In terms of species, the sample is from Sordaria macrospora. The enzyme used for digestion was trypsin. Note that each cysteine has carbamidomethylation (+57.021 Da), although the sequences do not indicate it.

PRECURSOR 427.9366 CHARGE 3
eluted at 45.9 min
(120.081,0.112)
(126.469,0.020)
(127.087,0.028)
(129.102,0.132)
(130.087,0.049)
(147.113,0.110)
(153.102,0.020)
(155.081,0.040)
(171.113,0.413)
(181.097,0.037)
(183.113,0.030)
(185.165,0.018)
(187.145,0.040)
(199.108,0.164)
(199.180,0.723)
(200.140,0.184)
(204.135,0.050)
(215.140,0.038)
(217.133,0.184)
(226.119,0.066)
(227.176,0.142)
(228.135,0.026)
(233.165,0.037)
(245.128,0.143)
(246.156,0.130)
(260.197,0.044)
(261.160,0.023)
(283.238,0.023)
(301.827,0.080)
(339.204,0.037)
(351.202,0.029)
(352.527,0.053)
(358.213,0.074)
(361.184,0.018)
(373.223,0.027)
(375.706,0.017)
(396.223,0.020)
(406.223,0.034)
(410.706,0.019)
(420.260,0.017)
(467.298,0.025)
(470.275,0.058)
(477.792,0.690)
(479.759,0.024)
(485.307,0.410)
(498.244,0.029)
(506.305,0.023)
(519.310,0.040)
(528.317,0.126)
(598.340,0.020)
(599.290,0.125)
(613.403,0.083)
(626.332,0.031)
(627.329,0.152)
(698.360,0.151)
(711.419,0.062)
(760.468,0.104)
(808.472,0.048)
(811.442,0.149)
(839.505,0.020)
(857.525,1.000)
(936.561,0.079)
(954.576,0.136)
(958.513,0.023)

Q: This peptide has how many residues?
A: 11 residues long.

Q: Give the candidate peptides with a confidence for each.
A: LITPPFKPQLK, near certain, 99%

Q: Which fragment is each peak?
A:
y(1)	147.113
y(2)	260.197
y(4)	485.307
y(5)	613.403
y(6)	760.468
y(7)	857.525
y(8)	954.576
y(8)++	477.792
y(9)++	528.317
b(2)	227.176
y(1)-H2O	129.102
y(1)-NH3	130.087
y(4)-H2O	467.298
y(9)-H2O++	519.310
a(2)	199.180
internal TP-CO	171.113
internal TP-H2O	181.097
internal IT-CO	187.145
internal TP	199.108
internal IT	215.140
internal PF-CO	217.133
internal PQ	226.119
internal PF	245.128
internal PQL	339.204
internal PFK	373.223
internal PPFK	470.275
internal PFKPQL	711.419
F immonium	120.081
Likely interfering peptide: GGIPFLVTHDAR (3+), giving b(3) 228.135, y(2) 246.156, y(3) 361.184, y(4) 498.244, y(5) 599.290, y(6) 698.360, y(7) 811.442, y(8) 958.513